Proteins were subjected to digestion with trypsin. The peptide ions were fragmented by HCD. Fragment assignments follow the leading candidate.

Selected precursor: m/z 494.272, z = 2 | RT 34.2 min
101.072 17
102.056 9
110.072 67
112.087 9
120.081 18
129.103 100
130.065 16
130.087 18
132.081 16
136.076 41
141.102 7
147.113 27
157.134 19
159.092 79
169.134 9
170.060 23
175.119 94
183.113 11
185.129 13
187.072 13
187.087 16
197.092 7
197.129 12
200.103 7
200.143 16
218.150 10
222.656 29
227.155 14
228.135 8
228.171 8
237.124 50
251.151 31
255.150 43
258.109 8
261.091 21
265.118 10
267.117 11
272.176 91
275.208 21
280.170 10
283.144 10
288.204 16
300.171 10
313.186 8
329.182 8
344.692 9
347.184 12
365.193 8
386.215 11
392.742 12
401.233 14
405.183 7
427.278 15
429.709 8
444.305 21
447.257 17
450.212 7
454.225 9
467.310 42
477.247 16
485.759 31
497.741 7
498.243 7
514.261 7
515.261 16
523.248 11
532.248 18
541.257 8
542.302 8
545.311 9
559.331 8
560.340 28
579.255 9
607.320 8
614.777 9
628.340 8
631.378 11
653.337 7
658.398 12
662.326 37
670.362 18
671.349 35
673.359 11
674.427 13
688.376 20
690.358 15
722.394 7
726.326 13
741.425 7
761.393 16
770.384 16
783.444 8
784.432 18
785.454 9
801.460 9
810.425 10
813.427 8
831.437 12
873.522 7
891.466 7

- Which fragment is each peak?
  175.119: y1
444.305: y3
559.331: y4
280.170: y4++
688.376: y5
344.692: y5++
801.460: y6
401.233: y6++
300.171: b2
813.427: b6
427.278: y3-NH3
542.302: y4-NH3
670.362: y5-H2O
671.349: y5-NH3
783.444: y6-H2O
784.432: y6-NH3
272.176: a2
485.759: precursor-NH3++
514.261: int EDLR
102.056: immonium E
112.087: immonium R-NH3
159.092: immonium W

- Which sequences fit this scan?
  1. WIEDLRR, probability 95%
Probably mixed in: HLNLEYHSSM[Oxidation]IADAVKK, charge 4, m/z 493.75; its peaks: y1 147.113, b2 251.151, y2 275.208, b3 365.193, y5 560.340, b5 607.320, y6 631.378, b6 770.384